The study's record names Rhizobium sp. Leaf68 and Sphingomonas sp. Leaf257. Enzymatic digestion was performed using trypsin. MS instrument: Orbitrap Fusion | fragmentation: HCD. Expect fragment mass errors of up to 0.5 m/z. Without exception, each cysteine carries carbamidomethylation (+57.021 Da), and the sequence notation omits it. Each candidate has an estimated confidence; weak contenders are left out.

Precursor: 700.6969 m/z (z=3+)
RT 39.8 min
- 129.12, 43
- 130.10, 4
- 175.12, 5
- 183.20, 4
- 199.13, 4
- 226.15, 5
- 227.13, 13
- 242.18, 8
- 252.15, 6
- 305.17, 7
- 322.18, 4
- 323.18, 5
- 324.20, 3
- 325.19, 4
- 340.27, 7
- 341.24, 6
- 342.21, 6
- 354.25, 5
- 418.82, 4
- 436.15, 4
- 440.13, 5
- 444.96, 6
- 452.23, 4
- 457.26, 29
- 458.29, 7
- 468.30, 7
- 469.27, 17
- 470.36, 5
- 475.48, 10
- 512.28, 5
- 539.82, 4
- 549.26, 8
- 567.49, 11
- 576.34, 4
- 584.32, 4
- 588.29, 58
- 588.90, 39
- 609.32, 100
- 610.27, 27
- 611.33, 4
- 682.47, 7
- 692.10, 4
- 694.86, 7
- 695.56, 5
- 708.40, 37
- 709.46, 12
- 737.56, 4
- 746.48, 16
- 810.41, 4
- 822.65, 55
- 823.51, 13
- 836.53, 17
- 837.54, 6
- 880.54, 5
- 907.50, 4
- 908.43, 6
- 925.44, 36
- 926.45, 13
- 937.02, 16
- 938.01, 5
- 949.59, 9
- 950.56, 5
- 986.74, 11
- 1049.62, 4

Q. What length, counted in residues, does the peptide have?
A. Its length is 18 residues.

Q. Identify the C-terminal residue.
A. Arginine, symbol R.

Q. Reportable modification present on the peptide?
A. No reportable modification.

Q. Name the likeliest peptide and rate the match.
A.
1) KVNDPQQDPELKVPYSSR | high

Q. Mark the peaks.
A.
175.12: y1
512.28: y4
609.32: y5
305.17: y5++
708.40: y6
836.53: y7
418.82: y7++
949.59: y8
475.48: y8++
539.82: y9++
588.29: y10++
822.65: y14++
937.02: y16++
986.74: y17++
342.21: b3
457.26: b4
682.47: b6
810.41: b7
925.44: b8
576.34: b10++
746.48: b13++
325.19: b3-NH3
907.50: b8-H2O
908.43: b8-NH3
567.49: b10-H2O++
458.29: b4 isotope
610.27: y5 isotope
709.46: y6 isotope
837.54: y7 isotope
926.45: b8 isotope
950.56: y8 isotope

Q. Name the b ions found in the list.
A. b3, b4, b6, b7, b8, b10 and b13.

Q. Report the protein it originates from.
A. Xanthine dehydrogenase family protein molybdopterin-binding subunit (N4G62_02770, A0ABU5LM02, Sphingomonas sanguinis), residues 398 to 415.

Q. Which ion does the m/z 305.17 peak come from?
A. The ion y5++ gives the peak at m/z 305.17; it corresponds to the last 5 residues (PYSSR), charge 2+.